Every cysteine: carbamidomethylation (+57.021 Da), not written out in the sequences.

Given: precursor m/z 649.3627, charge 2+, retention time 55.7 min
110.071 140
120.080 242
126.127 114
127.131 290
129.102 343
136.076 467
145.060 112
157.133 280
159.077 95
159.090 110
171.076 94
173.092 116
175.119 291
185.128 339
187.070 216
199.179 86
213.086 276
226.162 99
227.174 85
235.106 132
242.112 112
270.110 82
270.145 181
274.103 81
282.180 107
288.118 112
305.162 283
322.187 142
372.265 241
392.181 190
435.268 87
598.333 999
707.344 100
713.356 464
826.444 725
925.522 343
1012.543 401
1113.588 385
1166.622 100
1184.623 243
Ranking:
1. IATSVLDYLFR (prob. 99%)
Modified residues: none | Formula: C61H96N14O17 | Monoisotopic mass: 1296.7078 Da | Error: +2.4 ppm | Share of listed intensity explained: 66% | From protein: Vitamin B12-dependent ribonucleotide reductase (KCV87_13300, A0AA45LAX6) | Location: 824-834 | Precursor neutral mass: 1296.711 Da
Fragment ions: {"120.080": "F immonium", "136.076": "Y immonium", "157.133": "a(2)+", "173.092": "internal AT", "175.119": "y(1)+", "185.128": "b(2)+", "305.162": "y(2)-NH3+", "322.187": "y(2)+", "392.181": "internal LDY", "435.268": "y(3)+", "598.333": "y(4)+", "713.356": "y(5)+", "826.444": "y(6)+", "925.522": "y(7)+", "1012.543": "y(8)+", "1113.588": "y(9)+", "1166.622": "y(10)-H2O+", "1184.623": "y(10)+"}

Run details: Origin (species): Actinosynnema pretiosum. Sample details: strain: ATCC 31280; material: mycelium cell lysate; genotype: wild type; extract: photoaffinity probe pull-down, streptavidin enrichment; tmt mix: dead-YNE control probe (126) and QG-YNE AP-3 probe (127). Protease for the digest: trypsin. MS instrument: Orbitrap Fusion Lumos | fragmentation: HCD.